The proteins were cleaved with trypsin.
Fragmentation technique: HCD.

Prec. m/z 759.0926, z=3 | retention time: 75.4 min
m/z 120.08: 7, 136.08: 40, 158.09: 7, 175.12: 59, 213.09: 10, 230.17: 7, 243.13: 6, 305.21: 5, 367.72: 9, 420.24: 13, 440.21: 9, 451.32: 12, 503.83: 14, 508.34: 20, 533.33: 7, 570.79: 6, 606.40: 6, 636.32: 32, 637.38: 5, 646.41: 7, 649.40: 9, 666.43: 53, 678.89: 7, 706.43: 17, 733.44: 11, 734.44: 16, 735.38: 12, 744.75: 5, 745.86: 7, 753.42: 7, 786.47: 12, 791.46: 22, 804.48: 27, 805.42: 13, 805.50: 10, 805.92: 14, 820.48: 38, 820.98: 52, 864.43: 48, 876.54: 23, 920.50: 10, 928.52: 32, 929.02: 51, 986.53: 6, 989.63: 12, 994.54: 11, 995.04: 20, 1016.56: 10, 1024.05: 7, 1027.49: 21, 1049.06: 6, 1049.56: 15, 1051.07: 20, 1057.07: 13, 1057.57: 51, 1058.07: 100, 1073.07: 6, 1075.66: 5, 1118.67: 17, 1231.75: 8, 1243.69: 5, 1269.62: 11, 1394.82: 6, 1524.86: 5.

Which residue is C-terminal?
R, arginine.

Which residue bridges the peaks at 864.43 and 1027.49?
With a residue mass of 163.06, tyrosine (Y) matches the gap of 163.06.

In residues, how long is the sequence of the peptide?
17 residues in total.

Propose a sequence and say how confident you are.
[+304.2071]-DTDVEYLEIARPPLALR, 99%

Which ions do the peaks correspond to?
- y1 +R, 175.12
- y6, 666.43
- y9^2 +IAR, 503.83
- y12^2 +YLE, 706.43
- y14^2 +VE, 820.48
- y16^2 +TD, 928.52
- b1 +[+304.2071]-D, 420.24
- b3 +TD, 636.32
- b4 +V, 735.38
- b5 +E, 864.43
- b6 +Y, 1027.49
- b8 +LE, 1269.62
- b11^2 +IAR, 805.42
- b15^2, 994.54
- b16^2 +L, 1051.07
- y1-17, 158.09
- y6-17, 649.40
- y7-17, 805.50
- y8-17, 876.54
- y9-17, 989.63
- y10-17, 1118.67
- y11-17, 1231.75
- y12-17, 1394.82
- prec-17^3, 753.42
- internal-LE, 243.13
- Y immonium, 136.08
- intact tag, 305.21
- b11^2 iso1, 805.92
- y14^2 iso1, 820.98
- y16^2 iso1, 929.02
- b15^2 iso1, 995.04

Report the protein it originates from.
Leucine-rich glioma-inactivated protein 1 (Lgi1, Q9JIA1), residues 379 to 395.

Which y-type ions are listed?
y1, y6, y9, y12, y14 and y16.

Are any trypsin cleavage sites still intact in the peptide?
No missed cleavages.